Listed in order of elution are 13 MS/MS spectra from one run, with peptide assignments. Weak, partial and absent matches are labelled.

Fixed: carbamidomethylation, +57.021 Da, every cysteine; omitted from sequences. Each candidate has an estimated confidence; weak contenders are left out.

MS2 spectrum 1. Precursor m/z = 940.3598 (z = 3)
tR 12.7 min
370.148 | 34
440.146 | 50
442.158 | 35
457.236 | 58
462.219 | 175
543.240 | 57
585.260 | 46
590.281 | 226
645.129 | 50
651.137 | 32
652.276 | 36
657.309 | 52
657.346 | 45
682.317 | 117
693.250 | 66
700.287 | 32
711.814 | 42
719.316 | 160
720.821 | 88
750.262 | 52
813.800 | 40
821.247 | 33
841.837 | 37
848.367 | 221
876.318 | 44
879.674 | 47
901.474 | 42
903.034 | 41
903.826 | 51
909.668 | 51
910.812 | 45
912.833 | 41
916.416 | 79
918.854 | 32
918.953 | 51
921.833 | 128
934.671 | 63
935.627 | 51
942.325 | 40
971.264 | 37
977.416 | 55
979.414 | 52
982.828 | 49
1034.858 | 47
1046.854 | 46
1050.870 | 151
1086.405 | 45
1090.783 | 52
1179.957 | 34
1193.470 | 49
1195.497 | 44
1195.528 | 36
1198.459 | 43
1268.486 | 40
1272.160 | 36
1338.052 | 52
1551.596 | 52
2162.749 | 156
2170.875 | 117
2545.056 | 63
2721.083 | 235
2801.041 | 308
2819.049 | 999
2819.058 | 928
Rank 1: KAQEAEAQS[Phospho]EDDDEDTEEEQGEEK
Confidence: 0.90
Could also be: none found
Mods: phosphorylation on S9
Mass error: +4.0 ppm
Explained intensity: 41%
Organism: Homo sapiens
Peaks accounted for: y4+ = 462.22; y5+ = 590.28; y6+ = 719.32; y7+ = 848.37; y8+ = 977.42; y10+ = 1193.47; y18+ = 2162.75; b4+ = 457.24; b6+ = 657.31; b14++ = 813.80; b16++ = 921.83; b18++ = 1050.87; b11-H3PO4++ = 585.26; b13-H3PO4++ = 700.29; b16-H2O++ = 912.83; precursor-NH3+++ = 934.67; precursor+ = 2819.06

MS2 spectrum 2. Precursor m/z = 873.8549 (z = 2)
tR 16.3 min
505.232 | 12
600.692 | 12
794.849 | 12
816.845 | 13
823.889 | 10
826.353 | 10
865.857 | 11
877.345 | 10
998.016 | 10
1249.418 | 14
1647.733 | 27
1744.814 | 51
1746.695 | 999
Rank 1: DSYSSSRSDLY[Phospho]SSGR
Confidence: 0.30
Could also be: DSYSSSRSDLYS[Phospho]SGR (0.10); DSYSSSRSDLYSS[Phospho]GR (0.10)
Peaks accounted for, assuming the first: y7+ = 877.35; precursor+ = 1746.70

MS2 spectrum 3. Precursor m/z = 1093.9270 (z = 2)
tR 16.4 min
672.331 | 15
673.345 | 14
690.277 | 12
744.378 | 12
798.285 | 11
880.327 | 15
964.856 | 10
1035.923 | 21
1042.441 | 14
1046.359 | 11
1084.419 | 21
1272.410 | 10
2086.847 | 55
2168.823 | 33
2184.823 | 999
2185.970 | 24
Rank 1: NSVEGDSTS[Phospho]DAEGDAGPAGQDK
Confidence: 0.20
Could also be: NSVEGDS[Phospho]TSDAEGDAGPAGQDK (0.15); NS[Phospho]VEGDSTSDAEGDAGPAGQDK (0.10); NSVEGDST[Phospho]SDAEGDAGPAGQDK (0.10)
Peaks accounted for, assuming the first: y7+ = 672.33; b12+ = 1272.41

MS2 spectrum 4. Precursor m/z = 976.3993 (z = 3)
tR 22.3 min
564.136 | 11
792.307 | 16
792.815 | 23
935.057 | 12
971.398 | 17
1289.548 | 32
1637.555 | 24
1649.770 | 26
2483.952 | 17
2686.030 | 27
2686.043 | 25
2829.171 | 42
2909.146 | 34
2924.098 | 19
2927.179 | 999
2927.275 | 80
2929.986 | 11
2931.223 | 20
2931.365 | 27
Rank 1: LQDSS[Phospho]DPDTGSEEEGSSRLSPPHS[Phospho]PR
Confidence: 0.10
Could also be: LQDSSDPDTGSEEEGSSRLS[Phospho]PPHS[Phospho]PR (0.10); LQDS[Phospho]SDPDTGSEEEGSSRLSPPHS[Phospho]PR (0.05); LQDSS[Phospho]DPDTGSEEEGSSRLS[Phospho]PPHSPR (0.05)
Peaks accounted for, assuming the first: y22+ = 2483.95; y24+ = 2686.03; precursor+ = 2927.18

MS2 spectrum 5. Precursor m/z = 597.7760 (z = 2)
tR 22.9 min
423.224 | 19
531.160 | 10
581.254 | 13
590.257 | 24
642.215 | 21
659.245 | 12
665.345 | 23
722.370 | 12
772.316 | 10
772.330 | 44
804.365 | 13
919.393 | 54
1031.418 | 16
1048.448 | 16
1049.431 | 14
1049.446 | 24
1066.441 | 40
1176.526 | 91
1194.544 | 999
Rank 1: KTY[Phospho]GEIFEK
Confidence: 0.98
Could also be: none found
Mods: phosphorylation on Y3
Mass error: +0.4 ppm
Explained intensity: 87%
Organism: Homo sapiens
Peaks accounted for: y3+ = 423.22; y5+ = 665.35; y6+ = 722.37; y8+ = 1066.44; b5+ = 659.25; b6+ = 772.33; b7+ = 919.39; b8+ = 1048.45; y8-NH3+ = 1049.43; b5-NH3+ = 642.22; b8-NH3+ = 1031.42; precursor+ = 1194.54

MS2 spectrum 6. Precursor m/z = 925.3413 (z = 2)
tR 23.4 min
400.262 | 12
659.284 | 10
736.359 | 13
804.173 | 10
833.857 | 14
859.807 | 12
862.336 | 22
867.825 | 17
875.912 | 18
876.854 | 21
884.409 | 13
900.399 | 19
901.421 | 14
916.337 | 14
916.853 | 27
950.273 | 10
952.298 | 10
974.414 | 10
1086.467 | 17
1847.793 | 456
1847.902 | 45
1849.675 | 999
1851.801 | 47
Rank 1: DQREEELGEY[Phospho]Y[Phospho]MK
Confidence: 0.90
Could also be: none found
Mods: phosphorylation on Y10 and phosphorylation on Y11
Mass error: +0.1 ppm
Explained intensity: 59%
Organism: Homo sapiens
Peaks accounted for: y6+ = 950.27; y12++ = 867.83; b7+ = 900.40; b9+ = 1086.47; precursor-H2O++ = 916.34; precursor+ = 1849.68

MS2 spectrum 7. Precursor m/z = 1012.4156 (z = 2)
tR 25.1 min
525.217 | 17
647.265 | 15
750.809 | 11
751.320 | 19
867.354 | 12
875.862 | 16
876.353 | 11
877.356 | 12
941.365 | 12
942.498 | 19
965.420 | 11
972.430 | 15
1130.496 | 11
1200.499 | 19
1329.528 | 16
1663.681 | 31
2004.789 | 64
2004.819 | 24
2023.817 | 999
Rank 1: WSSYGNEATSSAHY[Phospho]VER
Confidence: 0.50
Could also be: WSSYGNEATSS[Phospho]AHYVER (0.15); WSSYGNEATS[Phospho]SAHYVER (0.15); WSSYGNEAT[Phospho]SSAHYVER (0.05)
Organism: Homo sapiens
Peaks accounted for, assuming the first: y10+ = 1200.50; y11+ = 1329.53; y13++ = 750.81; y14+ = 1663.68; y15++ = 875.86; y15-NH3++ = 867.35; b8-H2O+ = 877.36; precursor+ = 2023.82

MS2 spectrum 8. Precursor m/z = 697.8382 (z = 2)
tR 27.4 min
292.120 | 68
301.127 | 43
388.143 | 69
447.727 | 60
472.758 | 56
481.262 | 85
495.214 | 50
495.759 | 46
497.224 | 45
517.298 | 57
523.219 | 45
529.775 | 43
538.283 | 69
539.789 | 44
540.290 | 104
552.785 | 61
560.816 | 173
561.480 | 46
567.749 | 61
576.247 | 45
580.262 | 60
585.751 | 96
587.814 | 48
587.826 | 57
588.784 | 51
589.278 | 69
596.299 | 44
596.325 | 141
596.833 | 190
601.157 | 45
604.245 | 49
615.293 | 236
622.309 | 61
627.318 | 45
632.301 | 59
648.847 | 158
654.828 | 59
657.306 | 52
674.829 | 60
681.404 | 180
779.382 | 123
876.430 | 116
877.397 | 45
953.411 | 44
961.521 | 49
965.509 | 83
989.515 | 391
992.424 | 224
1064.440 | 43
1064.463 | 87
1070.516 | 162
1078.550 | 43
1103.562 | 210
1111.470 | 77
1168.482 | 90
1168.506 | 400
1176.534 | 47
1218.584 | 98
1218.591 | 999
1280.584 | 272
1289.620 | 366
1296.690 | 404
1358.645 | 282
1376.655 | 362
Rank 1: LLGGTRT[Phospho]PINDAS
Confidence: 0.90
Could also be: LLGGT[Phospho]RTPINDAS (0.10)
Mods: phosphorylation on T7
Mass error: +1.1 ppm
Explained intensity: 47%
Organism: Homo sapiens
Peaks accounted for, assuming the first: y8+ = 953.41; y10+ = 1111.47; y11+ = 1168.51; b7+ = 779.38; b8+ = 876.43; b9+ = 989.52; b10+ = 1103.56; b11+ = 1218.59; b12+ = 1289.62; y4-H2O+ = 388.14; y11-H3PO4+ = 1070.52; y11-NH3++ = 576.25; y12-H2O++ = 632.30; b7-H3PO4+ = 681.40; b11-H3PO4++ = 560.82; b12-H3PO4++ = 596.33; a9+ = 961.52; precursor-H3PO4++ = 648.85

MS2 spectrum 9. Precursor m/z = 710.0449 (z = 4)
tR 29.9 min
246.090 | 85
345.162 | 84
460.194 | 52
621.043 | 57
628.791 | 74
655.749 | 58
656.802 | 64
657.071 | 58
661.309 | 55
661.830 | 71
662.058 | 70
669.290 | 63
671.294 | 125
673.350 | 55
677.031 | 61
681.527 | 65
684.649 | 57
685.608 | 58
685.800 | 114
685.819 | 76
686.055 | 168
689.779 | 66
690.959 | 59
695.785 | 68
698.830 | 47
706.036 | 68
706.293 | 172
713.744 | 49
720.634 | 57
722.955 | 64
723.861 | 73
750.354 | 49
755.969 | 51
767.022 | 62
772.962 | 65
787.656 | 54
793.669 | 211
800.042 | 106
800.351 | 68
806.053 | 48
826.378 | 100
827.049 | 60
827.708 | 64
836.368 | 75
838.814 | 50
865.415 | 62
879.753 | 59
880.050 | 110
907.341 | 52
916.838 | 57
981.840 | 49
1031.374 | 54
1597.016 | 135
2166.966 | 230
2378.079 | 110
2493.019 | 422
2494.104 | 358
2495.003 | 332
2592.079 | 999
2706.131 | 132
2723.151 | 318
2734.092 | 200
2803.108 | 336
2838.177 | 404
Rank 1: NMVDLVNTHHLHS[Phospho]SS[Phospho]DDEDDRLK
Confidence: 0.35
Could also be: NMVDLVNTHHLHS[Phospho]S[Phospho]SDDEDDRLK (0.30); NMVDLVNTHHLHSS[Phospho]S[Phospho]DDEDDRLK (0.25)
Organism: Homo sapiens
Peaks accounted for, assuming the first: y11++ = 713.74; y13++ = 838.81; y14++ = 907.34; y20+ = 2493.02; y21+ = 2592.08; y22+ = 2723.15; b2+ = 246.09; b3+ = 345.16; b4+ = 460.19; y21-H3PO4+ = 2494.10; y22-NH3+ = 2706.13

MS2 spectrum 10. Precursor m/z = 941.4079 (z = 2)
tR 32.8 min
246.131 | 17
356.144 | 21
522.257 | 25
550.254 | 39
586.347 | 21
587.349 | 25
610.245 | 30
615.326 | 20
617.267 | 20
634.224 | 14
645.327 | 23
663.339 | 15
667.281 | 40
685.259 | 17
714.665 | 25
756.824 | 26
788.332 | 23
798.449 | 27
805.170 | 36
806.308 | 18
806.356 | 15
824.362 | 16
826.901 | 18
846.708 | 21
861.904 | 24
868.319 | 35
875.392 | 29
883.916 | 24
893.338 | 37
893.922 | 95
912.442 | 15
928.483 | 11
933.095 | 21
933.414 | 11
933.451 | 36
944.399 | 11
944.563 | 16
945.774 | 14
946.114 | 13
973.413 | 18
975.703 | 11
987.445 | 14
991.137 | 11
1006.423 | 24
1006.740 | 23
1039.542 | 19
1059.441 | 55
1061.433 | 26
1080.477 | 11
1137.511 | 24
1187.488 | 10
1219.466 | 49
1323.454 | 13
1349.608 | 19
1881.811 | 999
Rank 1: ITGDYLCSPEENIY[Phospho]K
Confidence: 0.85
Could also be: none found
Mods: phosphorylation on Y14
Mass error: +5.8 ppm
Explained intensity: 55%
Organism: Homo sapiens
Peaks accounted for: y4+ = 617.27; y8+ = 1059.44; y9+ = 1219.47; y9++ = 610.25; b5+ = 550.25; b6+ = 663.34; b6-H2O+ = 645.33; a5+ = 522.26; precursor+ = 1881.81

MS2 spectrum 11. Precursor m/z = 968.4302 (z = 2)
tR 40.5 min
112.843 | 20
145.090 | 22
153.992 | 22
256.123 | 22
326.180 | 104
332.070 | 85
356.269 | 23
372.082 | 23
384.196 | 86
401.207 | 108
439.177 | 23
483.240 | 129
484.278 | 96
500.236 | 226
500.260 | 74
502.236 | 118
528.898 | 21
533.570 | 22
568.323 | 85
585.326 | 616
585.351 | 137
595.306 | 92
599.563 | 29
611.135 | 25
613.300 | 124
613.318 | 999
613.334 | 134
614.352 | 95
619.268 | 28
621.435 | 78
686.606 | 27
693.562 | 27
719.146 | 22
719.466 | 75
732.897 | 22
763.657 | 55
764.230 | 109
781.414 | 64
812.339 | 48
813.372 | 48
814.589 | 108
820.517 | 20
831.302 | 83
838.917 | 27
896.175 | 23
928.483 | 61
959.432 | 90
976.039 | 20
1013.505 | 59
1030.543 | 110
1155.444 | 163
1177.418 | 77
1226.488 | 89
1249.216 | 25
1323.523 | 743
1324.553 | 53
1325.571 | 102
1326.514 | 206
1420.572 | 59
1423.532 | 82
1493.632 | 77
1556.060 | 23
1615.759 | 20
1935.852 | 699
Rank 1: AIEEGIPAFTCEEY[Phospho]VK
Confidence: 0.90
Could also be: none found
Mods: phosphorylation on Y14
Mass error: +4.4 ppm
Explained intensity: 55%
Organism: Homo sapiens
Peaks accounted for: y8+ = 1155.44; y9+ = 1226.49; y10+ = 1323.52; y12+ = 1493.63; b5+ = 500.24; b6+ = 613.32; b8+ = 781.41; b9+ = 928.48; b6-H2O+ = 595.31; a6+ = 585.33; precursor-H2O++ = 959.43; precursor+ = 1935.85

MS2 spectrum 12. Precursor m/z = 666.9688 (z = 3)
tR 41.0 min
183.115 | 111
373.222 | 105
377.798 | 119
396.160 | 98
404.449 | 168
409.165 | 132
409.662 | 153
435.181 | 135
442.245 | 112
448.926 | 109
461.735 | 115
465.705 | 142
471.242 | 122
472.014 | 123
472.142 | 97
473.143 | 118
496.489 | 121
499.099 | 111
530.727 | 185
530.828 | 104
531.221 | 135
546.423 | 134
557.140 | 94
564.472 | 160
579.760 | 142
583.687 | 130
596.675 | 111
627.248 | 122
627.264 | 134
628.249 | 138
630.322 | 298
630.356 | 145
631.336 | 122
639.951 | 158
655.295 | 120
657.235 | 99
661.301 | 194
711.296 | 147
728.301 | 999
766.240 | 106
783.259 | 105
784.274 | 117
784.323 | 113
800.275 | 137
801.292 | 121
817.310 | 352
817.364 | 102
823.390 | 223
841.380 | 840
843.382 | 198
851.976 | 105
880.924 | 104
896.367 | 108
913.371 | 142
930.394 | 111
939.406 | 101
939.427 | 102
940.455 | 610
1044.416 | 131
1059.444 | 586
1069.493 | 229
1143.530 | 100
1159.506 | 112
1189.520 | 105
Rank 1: NINMDNDLEVLTSS[Phospho]PTR
Confidence: 0.95
Could also be: none found
Mods: phosphorylation on S14
Mass error: +4.0 ppm
Explained intensity: 44%
Organism: Homo sapiens
Peaks accounted for: y3+ = 373.22; y5+ = 627.25; y6+ = 728.30; y7+ = 841.38; y8+ = 940.46; y9+ = 1069.49; b7+ = 817.31; b8+ = 930.39; b9+ = 1059.44; y4-H3PO4+ = 442.25; y6-H3PO4+ = 630.32; b7-NH3+ = 800.28; b8-NH3+ = 913.37; precursor-NH3+++ = 661.30

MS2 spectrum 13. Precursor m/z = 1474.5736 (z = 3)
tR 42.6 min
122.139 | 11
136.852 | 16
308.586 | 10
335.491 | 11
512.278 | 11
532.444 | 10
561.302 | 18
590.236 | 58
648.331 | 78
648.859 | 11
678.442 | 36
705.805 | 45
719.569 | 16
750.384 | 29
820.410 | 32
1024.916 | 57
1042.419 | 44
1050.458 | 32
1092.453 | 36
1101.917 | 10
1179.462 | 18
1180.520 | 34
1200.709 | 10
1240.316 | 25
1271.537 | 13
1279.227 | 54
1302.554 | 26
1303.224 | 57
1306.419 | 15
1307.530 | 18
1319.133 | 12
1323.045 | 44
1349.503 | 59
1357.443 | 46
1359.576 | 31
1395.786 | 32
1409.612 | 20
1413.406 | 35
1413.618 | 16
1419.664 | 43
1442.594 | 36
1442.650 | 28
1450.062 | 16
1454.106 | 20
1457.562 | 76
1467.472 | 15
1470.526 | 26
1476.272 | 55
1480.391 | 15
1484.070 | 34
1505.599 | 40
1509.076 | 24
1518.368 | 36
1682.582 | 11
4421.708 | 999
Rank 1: TQSY[Phospho]PTDWSDDESNNPFSSTDANGDSNPFDDDATSGTEVR
Confidence: 0.30
Could also be: TQS[Phospho]YPTDWSDDESNNPFSSTDANGDSNPFDDDATSGTEVR (0.05)
Peaks accounted for, assuming the first: y5+ = 561.30; y6+ = 648.33; y8+ = 820.41; y10+ = 1050.46; y13+ = 1409.61; y21++ = 1092.45; y23++ = 1179.46; precursor+ = 4421.71

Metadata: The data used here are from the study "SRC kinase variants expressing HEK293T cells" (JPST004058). The sample material stems from Homo sapiens. The sample: strain: HEK293T; material: cell lysate; extract: TiO2 phosphopeptide enrichment. Proteins were digested with trypsin.